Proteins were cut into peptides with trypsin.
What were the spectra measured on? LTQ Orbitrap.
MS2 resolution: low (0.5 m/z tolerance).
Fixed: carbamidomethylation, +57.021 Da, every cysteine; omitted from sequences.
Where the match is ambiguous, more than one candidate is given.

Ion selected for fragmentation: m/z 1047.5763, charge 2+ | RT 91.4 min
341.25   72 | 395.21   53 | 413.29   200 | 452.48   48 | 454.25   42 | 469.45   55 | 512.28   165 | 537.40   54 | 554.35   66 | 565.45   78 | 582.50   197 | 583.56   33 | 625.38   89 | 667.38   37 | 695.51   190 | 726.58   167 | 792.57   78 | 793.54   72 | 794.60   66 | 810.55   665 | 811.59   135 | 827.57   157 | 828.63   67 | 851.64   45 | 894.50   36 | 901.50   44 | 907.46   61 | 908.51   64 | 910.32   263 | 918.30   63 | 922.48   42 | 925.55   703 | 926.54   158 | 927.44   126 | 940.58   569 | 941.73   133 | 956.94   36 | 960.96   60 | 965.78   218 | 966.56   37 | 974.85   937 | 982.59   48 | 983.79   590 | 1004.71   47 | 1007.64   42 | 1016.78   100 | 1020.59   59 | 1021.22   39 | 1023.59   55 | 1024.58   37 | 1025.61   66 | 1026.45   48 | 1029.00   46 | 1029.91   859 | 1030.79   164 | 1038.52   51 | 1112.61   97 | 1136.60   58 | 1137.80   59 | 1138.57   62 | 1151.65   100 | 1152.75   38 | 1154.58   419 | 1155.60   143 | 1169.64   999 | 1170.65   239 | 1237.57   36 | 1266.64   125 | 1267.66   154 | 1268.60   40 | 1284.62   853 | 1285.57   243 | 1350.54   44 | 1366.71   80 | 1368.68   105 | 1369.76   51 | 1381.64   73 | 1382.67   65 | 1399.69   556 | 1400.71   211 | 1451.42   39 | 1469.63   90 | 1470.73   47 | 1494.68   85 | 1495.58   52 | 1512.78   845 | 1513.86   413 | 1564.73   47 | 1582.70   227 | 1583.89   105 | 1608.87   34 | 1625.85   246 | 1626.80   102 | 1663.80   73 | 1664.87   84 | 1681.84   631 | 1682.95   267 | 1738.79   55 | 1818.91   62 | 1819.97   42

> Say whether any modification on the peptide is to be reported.
None.

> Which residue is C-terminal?
Lysine, i.e. K.

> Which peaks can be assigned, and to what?
413.29  y3
512.28  y4
625.38  y5
726.58  y6
827.57  y7
940.58  y8
1112.61  y10
1169.64  y11
1284.62  y12
1399.69  y13
1512.78  y14
1625.85  y15
983.79  y18++
469.45  b4
582.50  b5
695.51  b6
810.55  b7
925.55  b8
982.59  b9
1154.58  b11
1368.68  b13
1681.84  b16
1818.91  b17
910.32  b17++
395.21  y3-H2O
922.48  y8-H2O
1151.65  y11-H2O
1266.64  y12-H2O
1381.64  y13-H2O
1494.68  y14-H2O
1608.87  y15-NH3
565.45  b5-NH3
792.57  b7-H2O
907.46  b8-H2O
908.51  b8-NH3
1136.60  b11-H2O
1664.87  b16-NH3
554.35  a5
974.85  b18++ or y18-H2O++
1267.66  b12 or y12-NH3
583.56  b5 M+1
811.59  b7 M+1
828.63  y7 M+1
926.54  b8 M+1
941.73  y8 M+1
1152.75  y11-H2O M+1
1155.60  b11 M+1
1170.65  y11 M+1
1285.57  y12 M+1
1369.76  b13 M+1
1400.71  y13 M+1
1495.58  y14-H2O M+1
1513.86  y14 M+1
1626.80  y15 M+1
1682.95  b16 M+1
1819.97  b17 M+1

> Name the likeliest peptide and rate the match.
KLNLILDDGGDLTTLVHEK (confidence 99%)

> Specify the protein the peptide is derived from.
Adenosylhomocysteinase (SAH1, P39954), residues 127 to 145.

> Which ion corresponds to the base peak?
m/z 1169.64 represents y11, namely the last 11 residues (GGDLTTLVHEK), charge 1+.

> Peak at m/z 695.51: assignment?
The signal at m/z 695.51 corresponds to b6, namely the first 6 residues (KLNLIL), charge 1+.